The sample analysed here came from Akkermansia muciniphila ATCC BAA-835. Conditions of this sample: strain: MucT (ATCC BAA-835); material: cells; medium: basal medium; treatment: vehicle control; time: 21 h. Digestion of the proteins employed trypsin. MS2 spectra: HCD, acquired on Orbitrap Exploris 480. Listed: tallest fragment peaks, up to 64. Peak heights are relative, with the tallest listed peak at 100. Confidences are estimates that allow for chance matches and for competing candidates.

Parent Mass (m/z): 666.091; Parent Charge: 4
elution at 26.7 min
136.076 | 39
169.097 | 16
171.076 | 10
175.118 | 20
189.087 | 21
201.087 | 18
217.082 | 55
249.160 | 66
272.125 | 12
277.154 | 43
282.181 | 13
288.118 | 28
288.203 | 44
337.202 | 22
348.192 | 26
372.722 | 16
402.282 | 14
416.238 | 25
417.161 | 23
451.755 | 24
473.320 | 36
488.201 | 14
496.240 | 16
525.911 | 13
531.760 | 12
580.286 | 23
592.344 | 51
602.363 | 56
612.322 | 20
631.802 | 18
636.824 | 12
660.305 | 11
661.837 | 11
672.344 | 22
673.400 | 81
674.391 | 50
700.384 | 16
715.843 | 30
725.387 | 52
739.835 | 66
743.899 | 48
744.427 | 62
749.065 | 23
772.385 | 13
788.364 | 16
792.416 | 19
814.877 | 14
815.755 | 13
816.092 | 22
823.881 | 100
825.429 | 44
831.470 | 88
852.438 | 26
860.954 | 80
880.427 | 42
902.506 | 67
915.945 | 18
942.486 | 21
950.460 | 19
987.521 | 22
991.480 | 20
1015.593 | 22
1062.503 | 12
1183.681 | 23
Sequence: TDAEAPHRPSTWEPALASAAEAVKR
Probability correct: 99%
Modified residues: none
Molecular formula: C115H181N35O38
Calculated mass: 2660.3307 Da
Intensity explained: 62%
Bond coverage: 16 of 24
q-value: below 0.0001
Species: Akkermansia muciniphila
Observed mass: 2660.335 Da
Matched peaks:
175.118,y1
402.282,y3
473.320,y4
602.363,y5
673.400,y6
337.202,y6^2
744.427,y7
372.722,y7^2
831.470,y8
416.238,y8^2
902.506,y9
451.755,y9^2
1015.593,y10
1183.681,y12
592.344,y12^2
725.387,y20^3
749.065,y21^3
815.755,y23^3
217.082,b2
288.118,b3
417.161,b4
488.201,b5
1062.503,b10
739.835,b13^2
788.364,b14^2
525.911,b14^3
823.881,b15^2
880.427,b16^2
915.945,b17^2
814.877,b15-H2O^2
950.460,b18-H2O^2
189.087,a2
661.837,prec-NH3^4
169.097,internal-AP
201.087,internal-AE
272.125,internal-AEA
282.181,internal-PAL
816.092,y23^3 iso1